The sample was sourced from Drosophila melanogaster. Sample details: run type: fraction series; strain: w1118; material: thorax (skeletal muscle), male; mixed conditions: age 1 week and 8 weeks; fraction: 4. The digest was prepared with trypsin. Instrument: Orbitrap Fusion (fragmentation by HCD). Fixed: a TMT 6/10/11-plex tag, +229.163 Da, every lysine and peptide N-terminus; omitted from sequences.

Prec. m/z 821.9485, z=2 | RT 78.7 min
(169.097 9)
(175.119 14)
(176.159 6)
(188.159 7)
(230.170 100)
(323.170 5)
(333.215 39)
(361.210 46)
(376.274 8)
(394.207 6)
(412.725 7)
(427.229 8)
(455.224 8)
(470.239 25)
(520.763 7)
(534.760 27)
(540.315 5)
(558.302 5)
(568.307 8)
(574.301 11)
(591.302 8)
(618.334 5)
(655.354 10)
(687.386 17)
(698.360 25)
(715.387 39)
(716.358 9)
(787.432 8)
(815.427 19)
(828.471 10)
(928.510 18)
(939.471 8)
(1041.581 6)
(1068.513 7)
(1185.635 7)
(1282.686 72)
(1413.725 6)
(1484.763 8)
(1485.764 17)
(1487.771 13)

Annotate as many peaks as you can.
{"175.12": "y1", "230.17": "cleaved tag", "323.17": "int PPGA", "333.22": "a1", "361.21": "b1", "394.21": "int PPGAA", "455.22": "int PGSGGV", "618.33": "y6", "715.39": "y7", "716.36": "b6", "787.43": "a7", "815.43": "b7", "828.47": "y8", "928.51": "b8", "1041.58": "y11", "1185.64": "y13", "1282.69": "y14"}

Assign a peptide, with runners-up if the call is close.
MPGSGGVLPPGAAFR
Certainty: high
Other candidates: none

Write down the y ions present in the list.
y1, y6, y7, y8, y11, y13 and y14.

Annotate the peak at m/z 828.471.
You are looking at y8 at m/z 828.471, which corresponds to the last 8 residues (LPPGAAFR), charge 1+.

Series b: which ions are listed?
b1, b6, b7 and b8.